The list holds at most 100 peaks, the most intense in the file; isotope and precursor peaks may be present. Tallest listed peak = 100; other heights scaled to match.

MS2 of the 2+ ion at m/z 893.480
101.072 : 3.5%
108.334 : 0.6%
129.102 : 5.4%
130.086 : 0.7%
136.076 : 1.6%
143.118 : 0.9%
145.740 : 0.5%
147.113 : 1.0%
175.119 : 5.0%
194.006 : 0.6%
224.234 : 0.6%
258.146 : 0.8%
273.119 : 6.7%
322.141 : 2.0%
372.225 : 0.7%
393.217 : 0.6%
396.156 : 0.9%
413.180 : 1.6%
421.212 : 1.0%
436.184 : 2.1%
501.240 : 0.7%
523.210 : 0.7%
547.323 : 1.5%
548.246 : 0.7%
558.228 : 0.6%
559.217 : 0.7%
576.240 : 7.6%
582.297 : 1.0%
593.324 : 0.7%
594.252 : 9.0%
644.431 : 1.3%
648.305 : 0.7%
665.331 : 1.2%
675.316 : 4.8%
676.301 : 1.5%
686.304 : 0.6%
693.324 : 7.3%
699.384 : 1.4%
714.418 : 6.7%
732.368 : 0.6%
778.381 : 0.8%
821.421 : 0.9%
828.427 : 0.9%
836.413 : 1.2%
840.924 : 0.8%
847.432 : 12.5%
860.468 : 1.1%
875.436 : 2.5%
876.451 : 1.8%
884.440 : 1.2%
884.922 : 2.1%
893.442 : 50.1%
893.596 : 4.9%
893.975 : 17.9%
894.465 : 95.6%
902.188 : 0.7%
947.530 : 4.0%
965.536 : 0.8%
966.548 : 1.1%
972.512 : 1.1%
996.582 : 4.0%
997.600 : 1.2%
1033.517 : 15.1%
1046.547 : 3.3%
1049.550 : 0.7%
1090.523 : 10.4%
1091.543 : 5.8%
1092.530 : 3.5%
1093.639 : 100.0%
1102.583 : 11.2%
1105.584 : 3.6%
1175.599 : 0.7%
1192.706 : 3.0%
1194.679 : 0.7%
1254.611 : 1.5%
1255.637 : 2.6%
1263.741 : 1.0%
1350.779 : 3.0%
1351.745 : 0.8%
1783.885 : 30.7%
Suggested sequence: SGQYSAVPPPQAVQTKK - 90%
Modified residues: none | Formula: C79H128N22O25 | Theoretical neutral mass: 1784.9421 Da | From protein: Nucleolar and coiled-body phosphoprotein 1 (NOLC1, A0A8V0Z6M3) | Location: 268-284 | Taxon: Gallus gallus | Precursor neutral mass: 1784.945 Da | Order taken from the database: S1-Q3, P9-K16
Identified fragments: 147.11 is y1; 996.58 is y9; 1093.64 is y10; 547.32 is y10++; 1192.71 is y11; 1263.74 is y12; 1350.78 is y13; 273.12 is b3; 436.18 is b4; 523.21 is b5; 594.25 is b6; 693.32 is b7; 129.10 is y1-H2O; 130.09 is y1-NH3; 576.24 is b6-H2O; 675.32 is b7-H2O; 676.30 is b7-NH3; 665.33 is a7; 258.15 is int(SAV); 322.14 is int(YSA); 421.21 is int(YSAV); 101.07 is imm Q; 136.08 is imm Y

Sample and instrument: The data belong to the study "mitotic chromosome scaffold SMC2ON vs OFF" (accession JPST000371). Sample: Gallus gallus. Cleavage enzyme: trypsin. Measurements were performed with LTQ Orbitrap Velos as the instrument.